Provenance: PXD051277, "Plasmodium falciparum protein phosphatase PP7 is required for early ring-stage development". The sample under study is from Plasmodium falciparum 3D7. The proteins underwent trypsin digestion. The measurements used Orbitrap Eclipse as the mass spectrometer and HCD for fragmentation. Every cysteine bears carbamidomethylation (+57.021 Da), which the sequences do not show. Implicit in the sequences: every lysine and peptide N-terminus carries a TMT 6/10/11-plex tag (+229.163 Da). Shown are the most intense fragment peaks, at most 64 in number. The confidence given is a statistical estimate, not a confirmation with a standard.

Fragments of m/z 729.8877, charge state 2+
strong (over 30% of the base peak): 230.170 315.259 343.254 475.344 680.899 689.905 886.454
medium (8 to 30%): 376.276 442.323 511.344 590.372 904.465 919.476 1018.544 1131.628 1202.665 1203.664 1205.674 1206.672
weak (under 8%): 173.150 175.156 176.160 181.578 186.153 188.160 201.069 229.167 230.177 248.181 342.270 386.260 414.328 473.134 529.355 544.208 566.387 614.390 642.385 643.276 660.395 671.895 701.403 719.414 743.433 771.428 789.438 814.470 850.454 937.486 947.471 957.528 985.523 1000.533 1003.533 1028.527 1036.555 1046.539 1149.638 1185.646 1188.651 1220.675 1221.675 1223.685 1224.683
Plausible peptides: {"IVS[Phospho]MEDVK": 0.99}
Modifications: phosphorylation on S3
Chemical formula: C55[13C]8H110N11[15N]2O21PS
Monoisotopic mass: 1457.7607 Da
Mass error: +0.1 ppm
Backbone bonds with an ion: 7 of 7
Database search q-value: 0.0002
Protein match: Niemann-Pick type C1-related protein (NCR1, Q8I266)
Precursor neutral mass: 1457.761 Da
Residues the ladder does not order: none
Peak identities: whole tag = 230.17 | a(1) = 315.26 | b(1) = 343.25 | y(1) = 376.28 | a(2) = 414.33 | b(2) = 442.32 | y(2) = 475.34 | b(3)-H3PO4 = 511.34 | y(3) = 590.37 | b(4)-H3PO4 = 642.39 | parent-H3PO4 2+ = 680.90 | y(4)-H2O = 701.40 | y(4) = 719.41 | b(5)-H3PO4 = 771.43 | y(5) = 850.45 | b(6)-H3PO4 = 886.45 | y(6)-H3PO4 = 919.48 | b(7)-H3PO4 = 985.52 | y(7)-H3PO4 = 1018.54